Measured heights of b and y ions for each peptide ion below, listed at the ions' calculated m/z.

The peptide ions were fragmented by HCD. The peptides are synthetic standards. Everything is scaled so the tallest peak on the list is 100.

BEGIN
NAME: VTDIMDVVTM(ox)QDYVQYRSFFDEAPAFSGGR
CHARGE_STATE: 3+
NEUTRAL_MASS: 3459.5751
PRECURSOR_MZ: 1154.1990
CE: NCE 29
M/Z	I(rel) (%)	ion
175.119	21	y1
201.123	34	b2
316.150	100	b3
376.194	11	y4
429.234	39	b4
675.302	52	b6
691.352	20	y7
762.389	34	y8
772.368	12	y14^2
774.370	38	b7
853.900	18	y15^2
873.439	12	b8
891.432	50	y9
917.929	23	y16^2
967.463	34	y17^2
1006.459	14	y10
1048.995	54	y18^2
1106.508	18	y19^2
1153.527	14	y11
1170.538	36	y20^2
1244.055	27	y21^2
1294.579	66	y22^2
1344.113	55	y23^2
1393.648	25	y24^2
1516.681	25	y26^2
END

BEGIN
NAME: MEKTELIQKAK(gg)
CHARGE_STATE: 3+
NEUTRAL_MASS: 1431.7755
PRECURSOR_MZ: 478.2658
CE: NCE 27
M/Z	I(rel) (%)	ion
261.090	13	b2
261.156	11	y1
332.193	14	y2
366.683	22	b6^2
423.225	6	b7^2
460.288	24	y3
472.282	10	y7^2
490.233	5	b4
586.854	20	y9^2
588.346	58	y4
619.276	24	b5
651.375	23	y10^2
701.430	23	y5
732.360	100	b6
845.444	11	b7
END

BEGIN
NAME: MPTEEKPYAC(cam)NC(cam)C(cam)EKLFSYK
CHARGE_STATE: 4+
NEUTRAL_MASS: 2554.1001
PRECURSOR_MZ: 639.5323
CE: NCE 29
M/Z	I(rel) (%)	ion
147.113	16	y1
199.108	10	y3^2
229.101	8	b2
310.176	10	y2
330.148	3	b3
393.231	3	y6^2
397.208	8	y3
407.194	2	b7^2
537.768	2	y8^2
544.277	12	y4
588.233	3	b5
613.934	14	y14^3
617.783	5	y9^2
656.632	4	y15^3
674.805	5	y10^2
699.646	8	y16^3
716.328	3	b6
742.660	11	y17^3
754.820	12	y11^2
776.343	62	y18^3
785.456	4	y6
790.339	15	y12^2
803.672	9	b19^3
808.694	100	y19^3
871.870	7	y13^2
914.498	3	y7
920.397	62	y14^2
976.444	2	b8
984.444	10	y15^2
1048.966	7	y16^2
1074.529	6	y8
1113.487	6	y17^2
1164.011	7	y18^2
END

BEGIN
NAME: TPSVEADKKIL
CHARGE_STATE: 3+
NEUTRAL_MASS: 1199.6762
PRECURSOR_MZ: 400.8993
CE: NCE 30
M/Z	I(rel) (%)	ion
132.102	51	y1
199.108	27	b2
245.186	24	y2
251.192	17	y4^2
286.140	5	b3
344.224	29	y6^2
373.281	32	y3
385.208	10	b4
408.745	27	y7^2
458.279	34	y8^2
501.376	29	y4
501.795	100	y9^2
514.251	7	b5
550.322	71	y10^2
616.403	17	y5
687.440	29	y6
816.483	49	y7
915.551	10	y8
1002.583	17	y9
END